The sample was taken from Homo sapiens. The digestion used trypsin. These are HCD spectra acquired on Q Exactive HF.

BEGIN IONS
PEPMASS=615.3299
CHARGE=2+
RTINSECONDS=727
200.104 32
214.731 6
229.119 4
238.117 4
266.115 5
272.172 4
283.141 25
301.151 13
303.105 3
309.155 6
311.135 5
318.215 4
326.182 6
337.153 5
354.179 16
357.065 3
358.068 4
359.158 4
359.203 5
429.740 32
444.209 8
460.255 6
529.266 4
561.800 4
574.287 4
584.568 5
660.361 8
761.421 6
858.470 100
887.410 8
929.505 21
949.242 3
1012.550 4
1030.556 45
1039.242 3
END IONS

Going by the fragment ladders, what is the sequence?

Precursor m/z 615.3299 at 2+ works out to 1228.645 Da neutral mass.

Stepping through the y ions from the C-terminus, beginning from water plus a proton (19.018):
y2 272.172: +253.154 = a gap consistent with P + R
y3 359.203: +87.031 = S
y4 460.255: +101.052 = T
y? 660.361: +200.106 = a gap consistent with L/I + S, or T + V
y? 761.421: +101.060 = T
y? 858.470: +97.049 = P
y? 929.505: +71.035 = A
y? 1030.556: +101.051 = T
Between the last y ion and the whole peptide (MH+): 199.10 = a gap consistent with A + Q

b ladder (N-terminus first), start = proton (1.007):
b2 200.104: +199.097 = a gap consistent with A + Q
b3 301.151: +101.047 = T

The steps fix [199.097]TAPT[200.106]TS[253.154], where a mass stands for residues that they leave open.

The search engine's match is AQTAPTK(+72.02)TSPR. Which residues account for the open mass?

199.097 Da is AQ, whose residues add up to 199.096.
200.106 Da is K(+72.02), whose residues add up to 200.116.
253.154 Da is PR, whose residues add up to 253.154.
Its calculated mass is 1228.641 Da, and the precursor gives 1228.645.

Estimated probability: 90%
Assignments: y2 = 272.172, y3 = 359.203, y4 = 460.255, y5 = 660.361, y6 = 761.421, y7 = 858.470, y7++ = 429.740, y8 = 929.505, y9 = 1030.556, b2 = 200.104, b3 = 301.151, y9-H2O = 1012.550, b3-H2O = 283.141, b4-H2O = 354.179